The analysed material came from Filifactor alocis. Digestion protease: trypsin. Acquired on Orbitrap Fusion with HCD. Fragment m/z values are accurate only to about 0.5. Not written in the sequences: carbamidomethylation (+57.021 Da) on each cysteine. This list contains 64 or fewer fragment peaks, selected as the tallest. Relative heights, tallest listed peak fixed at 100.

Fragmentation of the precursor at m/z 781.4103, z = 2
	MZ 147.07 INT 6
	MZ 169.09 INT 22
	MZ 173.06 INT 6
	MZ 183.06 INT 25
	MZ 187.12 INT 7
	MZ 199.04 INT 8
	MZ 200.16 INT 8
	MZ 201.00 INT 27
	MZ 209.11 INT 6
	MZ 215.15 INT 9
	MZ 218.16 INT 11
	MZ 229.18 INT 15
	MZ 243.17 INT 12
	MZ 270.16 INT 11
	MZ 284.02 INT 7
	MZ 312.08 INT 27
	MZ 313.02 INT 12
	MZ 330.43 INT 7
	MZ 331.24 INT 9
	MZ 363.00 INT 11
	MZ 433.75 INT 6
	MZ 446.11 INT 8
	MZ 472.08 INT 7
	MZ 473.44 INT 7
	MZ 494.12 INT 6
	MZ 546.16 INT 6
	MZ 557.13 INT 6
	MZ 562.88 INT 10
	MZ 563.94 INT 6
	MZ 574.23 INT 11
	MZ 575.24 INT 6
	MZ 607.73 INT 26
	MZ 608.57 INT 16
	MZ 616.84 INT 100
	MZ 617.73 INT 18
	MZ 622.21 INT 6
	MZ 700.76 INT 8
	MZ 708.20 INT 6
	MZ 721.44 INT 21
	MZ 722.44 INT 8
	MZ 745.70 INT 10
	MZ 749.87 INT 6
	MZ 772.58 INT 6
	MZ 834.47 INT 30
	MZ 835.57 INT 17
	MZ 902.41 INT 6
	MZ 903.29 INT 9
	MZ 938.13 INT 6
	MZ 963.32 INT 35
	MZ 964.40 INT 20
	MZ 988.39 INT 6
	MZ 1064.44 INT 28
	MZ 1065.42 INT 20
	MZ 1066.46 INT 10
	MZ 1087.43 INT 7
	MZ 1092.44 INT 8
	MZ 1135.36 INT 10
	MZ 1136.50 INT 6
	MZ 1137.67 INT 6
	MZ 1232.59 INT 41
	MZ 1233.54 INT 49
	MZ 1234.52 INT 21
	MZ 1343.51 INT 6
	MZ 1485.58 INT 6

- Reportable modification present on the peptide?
  None.

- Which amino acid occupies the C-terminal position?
  Lysine, symbol K.

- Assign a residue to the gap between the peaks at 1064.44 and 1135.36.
  The gap is 70.92, which matches alanine (A), residue mass 71.04.

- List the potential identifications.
  1) LSEPATELFQDLAK (secure, 99%)

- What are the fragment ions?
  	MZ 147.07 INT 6 [y1]
	MZ 169.09 INT 22 [?]
	MZ 173.06 INT 6 [a2]
	MZ 183.06 INT 25 [b2-18]
	MZ 187.12 INT 7 [?]
	MZ 199.04 INT 8 [?]
	MZ 200.16 INT 8 [?]
	MZ 201.00 INT 27 [b2]
	MZ 209.11 INT 6 [?]
	MZ 215.15 INT 9 [?]
	MZ 218.16 INT 11 [y2]
	MZ 229.18 INT 15 [?]
	MZ 243.17 INT 12 [?]
	MZ 270.16 INT 11 [?]
	MZ 284.02 INT 7 [?]
	MZ 312.08 INT 27 [b3-18]
	MZ 313.02 INT 12 [?]
	MZ 330.43 INT 7 [?]
	MZ 331.24 INT 9 [y3]
	MZ 363.00 INT 11 [?]
	MZ 433.75 INT 6 [?]
	MZ 446.11 INT 8 [y4]
	MZ 472.08 INT 7 [?]
	MZ 473.44 INT 7 [?]
	MZ 494.12 INT 6 [?]
	MZ 546.16 INT 6 [?]
	MZ 557.13 INT 6 [y5-17]
	MZ 562.88 INT 10 [?]
	MZ 563.94 INT 6 [?]
	MZ 574.23 INT 11 [y5]
	MZ 575.24 INT 6 [?]
	MZ 607.73 INT 26 [y11-18^2+]
	MZ 608.57 INT 16 [?]
	MZ 616.84 INT 100 [y11^2+]
	MZ 617.73 INT 18 [?]
	MZ 622.21 INT 6 [?]
	MZ 700.76 INT 8 [?]
	MZ 708.20 INT 6 [?]
	MZ 721.44 INT 21 [y6]
	MZ 722.44 INT 8 [y6 13C]
	MZ 745.70 INT 10 [?]
	MZ 749.87 INT 6 [?]
	MZ 772.58 INT 6 [p-18^2+]
	MZ 834.47 INT 30 [y7]
	MZ 835.57 INT 17 [y7 13C]
	MZ 902.41 INT 6 [?]
	MZ 903.29 INT 9 [?]
	MZ 938.13 INT 6 [?]
	MZ 963.32 INT 35 [y8]
	MZ 964.40 INT 20 [y8 13C]
	MZ 988.39 INT 6 [b9]
	MZ 1064.44 INT 28 [y9]
	MZ 1065.42 INT 20 [y9 13C]
	MZ 1066.46 INT 10 [?]
	MZ 1087.43 INT 7 [?]
	MZ 1092.44 INT 8 [?]
	MZ 1135.36 INT 10 [y10]
	MZ 1136.50 INT 6 [y10 13C]
	MZ 1137.67 INT 6 [?]
	MZ 1232.59 INT 41 [y11]
	MZ 1233.54 INT 49 [?]
	MZ 1234.52 INT 21 [?]
	MZ 1343.51 INT 6 [y12-18]
	MZ 1485.58 INT 6 [?]

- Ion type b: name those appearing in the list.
  b2 and b9.

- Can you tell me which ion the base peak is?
  m/z 616.84, ion y11^2+, the last 11 residues (PATELFQDLAK), charge 2+.